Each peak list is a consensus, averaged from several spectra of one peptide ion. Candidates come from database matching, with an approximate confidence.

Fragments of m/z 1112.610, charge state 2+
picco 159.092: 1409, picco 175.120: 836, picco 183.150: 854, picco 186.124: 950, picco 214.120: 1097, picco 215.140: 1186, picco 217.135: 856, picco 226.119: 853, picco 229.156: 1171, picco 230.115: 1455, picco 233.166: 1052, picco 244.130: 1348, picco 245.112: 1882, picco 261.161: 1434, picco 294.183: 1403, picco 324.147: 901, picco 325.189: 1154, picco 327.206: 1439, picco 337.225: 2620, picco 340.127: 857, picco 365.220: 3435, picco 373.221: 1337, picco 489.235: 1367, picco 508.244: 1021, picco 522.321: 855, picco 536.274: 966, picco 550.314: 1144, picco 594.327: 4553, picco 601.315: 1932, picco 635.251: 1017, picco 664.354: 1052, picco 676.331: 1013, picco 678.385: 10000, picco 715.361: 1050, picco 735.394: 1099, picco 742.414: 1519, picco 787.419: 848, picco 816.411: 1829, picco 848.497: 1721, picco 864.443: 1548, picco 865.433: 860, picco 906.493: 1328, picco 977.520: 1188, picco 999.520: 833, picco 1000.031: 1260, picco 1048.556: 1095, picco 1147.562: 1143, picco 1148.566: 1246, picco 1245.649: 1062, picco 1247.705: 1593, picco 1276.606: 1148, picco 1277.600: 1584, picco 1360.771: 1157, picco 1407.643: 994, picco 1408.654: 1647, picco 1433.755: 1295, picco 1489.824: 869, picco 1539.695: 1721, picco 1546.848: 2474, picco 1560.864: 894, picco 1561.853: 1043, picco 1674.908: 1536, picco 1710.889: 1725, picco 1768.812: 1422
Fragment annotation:
| m/z | ion |
|---|---|
| 294.183 | y(2) |
| 678.385 | y(6) |
| 848.497 | y(8) |
| 1247.705 | y(12) |
| 1360.771 | y(13) |
| 1489.824 | y(14) |
| 1560.864 | y(15) |
| 1674.908 | y(16) |
| 906.493 | y(17)^2 |
| 999.520 | y(18)^2 |
| 550.314 | b(4) |
| 664.354 | b(5) |
| 735.394 | b(6) |
| 864.443 | b(7) |
| 977.520 | b(8) |
| 1048.556 | b(9) |
| 1433.755 | b(13) |
| 1546.848 | b(14) |
| 1245.649 | b(11)-H2O |
| 522.321 | a(4) |
| 159.092 | immonium W |
| 865.433 | b(7) 13C |
| 1000.031 | y(18)^2 13C |
| 1561.853 | y(15) 13C |
Best match: LIWHNAELANTLGIPSSLFK (99%)
Modified residues: none; Chemical formula: C104H162N26O28; Intensity explained: 41%; Residues the ladder does not order: N10-L12, P15-L18, F19-K20

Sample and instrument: Material from Escherichia coli was analysed. The technique used to fragment the peptides was HCD.